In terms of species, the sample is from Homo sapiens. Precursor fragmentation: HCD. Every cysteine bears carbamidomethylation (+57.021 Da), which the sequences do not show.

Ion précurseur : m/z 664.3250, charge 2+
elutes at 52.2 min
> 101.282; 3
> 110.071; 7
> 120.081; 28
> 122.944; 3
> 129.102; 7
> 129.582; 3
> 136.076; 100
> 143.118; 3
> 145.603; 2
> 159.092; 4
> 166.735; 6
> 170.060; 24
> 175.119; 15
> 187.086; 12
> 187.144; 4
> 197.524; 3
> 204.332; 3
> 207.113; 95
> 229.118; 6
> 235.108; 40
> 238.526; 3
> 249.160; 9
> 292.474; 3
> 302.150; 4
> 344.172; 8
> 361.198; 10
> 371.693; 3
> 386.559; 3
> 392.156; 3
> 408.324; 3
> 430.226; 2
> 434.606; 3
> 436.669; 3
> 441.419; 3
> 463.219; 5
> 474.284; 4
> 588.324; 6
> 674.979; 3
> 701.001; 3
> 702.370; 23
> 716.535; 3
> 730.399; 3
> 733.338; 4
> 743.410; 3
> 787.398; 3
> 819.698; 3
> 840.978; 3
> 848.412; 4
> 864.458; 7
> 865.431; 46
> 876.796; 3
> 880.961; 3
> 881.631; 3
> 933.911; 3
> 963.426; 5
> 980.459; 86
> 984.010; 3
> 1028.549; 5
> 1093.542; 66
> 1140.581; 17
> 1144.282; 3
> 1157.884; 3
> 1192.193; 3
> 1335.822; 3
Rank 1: AYLDYNNLWR
Match confidence: high, 99%
Alternative assignments: none close
Modified residues: none | Error: -0.2 ppm | Intensity explained: 70% | Protein match: Amine oxidase [flavin-containing] A (MAOA, P21397) | Taxon: Homo sapiens | Observed mass: 1326.635 Da | Order not shown by the fragments: A1-Y2
Assignments: 136.076 imm. Y, 159.092 imm. W, 175.119 y1, 207.113 a2, 229.118 int(LD), 235.108 b2, 344.172 y2-NH3, 361.198 y2, 392.156 int(YNN), 463.219 b4, 474.284 y3, 588.324 y4, 702.370 y5, 848.412 y6-NH3, 865.431 y6, 963.426 y7-NH3, 980.459 y7, 1093.542 y8